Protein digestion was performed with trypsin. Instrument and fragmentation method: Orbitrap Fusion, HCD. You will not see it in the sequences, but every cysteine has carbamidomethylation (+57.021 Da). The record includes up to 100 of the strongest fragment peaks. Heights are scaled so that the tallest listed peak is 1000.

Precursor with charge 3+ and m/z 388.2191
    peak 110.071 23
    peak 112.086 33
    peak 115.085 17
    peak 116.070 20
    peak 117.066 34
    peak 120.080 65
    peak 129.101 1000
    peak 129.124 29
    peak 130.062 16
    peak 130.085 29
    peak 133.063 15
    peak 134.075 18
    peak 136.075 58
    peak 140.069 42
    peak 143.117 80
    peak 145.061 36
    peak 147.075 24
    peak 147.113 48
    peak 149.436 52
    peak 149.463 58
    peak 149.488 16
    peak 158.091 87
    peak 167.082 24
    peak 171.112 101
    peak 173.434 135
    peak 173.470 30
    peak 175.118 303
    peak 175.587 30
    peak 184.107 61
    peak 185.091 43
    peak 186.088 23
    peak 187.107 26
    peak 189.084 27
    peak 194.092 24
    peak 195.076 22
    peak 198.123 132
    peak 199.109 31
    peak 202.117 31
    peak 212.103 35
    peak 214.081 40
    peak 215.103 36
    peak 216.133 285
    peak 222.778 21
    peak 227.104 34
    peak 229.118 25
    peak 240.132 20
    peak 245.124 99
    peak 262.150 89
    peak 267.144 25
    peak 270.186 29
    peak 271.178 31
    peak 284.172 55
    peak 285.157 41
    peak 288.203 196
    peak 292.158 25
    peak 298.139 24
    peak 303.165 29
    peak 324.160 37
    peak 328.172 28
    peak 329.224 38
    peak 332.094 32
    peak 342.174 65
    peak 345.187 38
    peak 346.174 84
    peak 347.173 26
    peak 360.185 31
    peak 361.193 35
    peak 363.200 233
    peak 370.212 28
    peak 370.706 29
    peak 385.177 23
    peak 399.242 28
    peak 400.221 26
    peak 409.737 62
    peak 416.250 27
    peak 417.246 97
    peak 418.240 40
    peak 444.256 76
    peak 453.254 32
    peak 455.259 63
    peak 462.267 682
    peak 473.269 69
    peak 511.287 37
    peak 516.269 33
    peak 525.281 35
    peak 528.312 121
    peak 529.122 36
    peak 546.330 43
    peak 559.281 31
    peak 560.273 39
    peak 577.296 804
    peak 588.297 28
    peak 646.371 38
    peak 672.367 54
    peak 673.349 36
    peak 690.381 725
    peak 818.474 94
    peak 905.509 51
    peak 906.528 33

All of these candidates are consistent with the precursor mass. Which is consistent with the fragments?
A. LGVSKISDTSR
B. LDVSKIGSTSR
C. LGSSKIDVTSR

Candidate C: LGSSKIDVTSR. b and y ions matched: 6 for A, 6 for B and 13 for C.

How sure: very strong
Identified fragments:
- 112.086: imm. R-NH3
- 117.066: int. GS-CO
- 143.117: a2
- 145.061: int. GS
- 158.091: y1-NH3
- 171.112: b2
- 175.118: y1
- 187.107: int. DV-CO
- 189.084: int. TS
- 198.123: int. SK-H2O
- 215.103: int. DV
- 216.133: int. SK
- 229.118: int. ID
- 240.132: b3-H2O
- 245.124: y2-NH3
- 262.150: y2
- 285.157: int. SSK-H2O
- 303.165: int. SSK
- 345.187: y3-H2O
- 346.174: y3-NH3
- 360.185: int. GSSK
- 363.200: y3
- 409.737: y7(2+)
- 416.250: int. SSKI
- 444.256: y4-H2O
- 453.254: y8(2+)
- 455.259: b5-H2O
- 462.267: y4
- 473.269: b5
- 516.269: y10-H2O(2+)
- 525.281: y10(2+)
- 559.281: y5-H2O
- 560.273: y5-NH3
- 577.296: y5
- 672.367: y6-H2O
- 673.349: y6-NH3
- 690.381: y6
- 818.474: y7
- 905.509: y8